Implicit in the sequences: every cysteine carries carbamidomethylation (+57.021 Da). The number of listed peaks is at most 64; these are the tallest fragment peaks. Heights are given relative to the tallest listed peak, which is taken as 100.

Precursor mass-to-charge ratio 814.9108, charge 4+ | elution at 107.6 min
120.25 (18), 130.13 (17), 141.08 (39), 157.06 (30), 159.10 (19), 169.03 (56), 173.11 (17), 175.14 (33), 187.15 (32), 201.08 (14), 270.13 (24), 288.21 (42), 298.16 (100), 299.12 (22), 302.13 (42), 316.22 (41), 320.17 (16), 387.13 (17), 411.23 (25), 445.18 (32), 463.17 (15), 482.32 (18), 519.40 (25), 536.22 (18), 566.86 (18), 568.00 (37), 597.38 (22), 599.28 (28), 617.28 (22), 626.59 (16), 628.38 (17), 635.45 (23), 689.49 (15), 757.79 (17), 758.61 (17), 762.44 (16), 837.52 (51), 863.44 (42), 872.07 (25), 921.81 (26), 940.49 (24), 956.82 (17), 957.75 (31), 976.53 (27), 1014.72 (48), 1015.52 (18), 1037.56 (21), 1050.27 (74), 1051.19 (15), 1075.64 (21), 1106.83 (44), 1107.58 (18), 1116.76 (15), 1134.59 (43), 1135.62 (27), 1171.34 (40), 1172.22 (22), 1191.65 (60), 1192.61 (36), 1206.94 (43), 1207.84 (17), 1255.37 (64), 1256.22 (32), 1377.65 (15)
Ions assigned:
  120.25 immonium F
  157.06 y1-H2O
  159.10 immonium W
  175.14 y1
  288.21 a2
  298.16 b2-H2O
  316.22 b2
  445.18 b3-H2O
  463.17 b3
  519.40 y9++ or y4-NH3
  536.22 y4
  568.00 y10++
  617.28 b5-H2O
  635.45 b5
  689.49 y12++
  757.79 b14++ or y13++
  837.52 y23+++
  872.07 y15++ or b16++
  921.81 y16++
  940.49 y8 or b17++
  956.82 y17++ or b26+++
  1014.72 y18++
  1037.56 y9
  1050.27 y19++
  1106.83 y20++
  1134.59 y10
  1135.62 y10 13C
  1171.34 y21++
  1191.65 y11
  1192.61 y11 13C
  1206.94 y22++
  1255.37 y23++
  1377.65 y12
Sequence: EWFATLPAELADAVVEHWGPPPGHLFVDR, probability 0.99
Modified residues: none | Molecular formula: C154H218N38O41 | Bond coverage: 16 of 28 | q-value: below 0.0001 | Source protein: Cobaltochelatase, CobN subunit (cobN, A0QZ17) | Protein's organism: Mycolicibacterium smegmatis | Precursor neutral mass: 3255.614 Da

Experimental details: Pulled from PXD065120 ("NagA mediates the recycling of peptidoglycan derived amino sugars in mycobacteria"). This sample is of Mycolicibacterium smegmatis origin. Recorded for this sample: material: whole cells; medium: Middlebrook 7H9; time: mid-exponential phase (OD600 0.8); genotype: nagA deletion mutant. Peptides were generated by digestion with trypsin. Spectrometer: Orbitrap Fusion. Fragment tolerance: 0.5 m/z.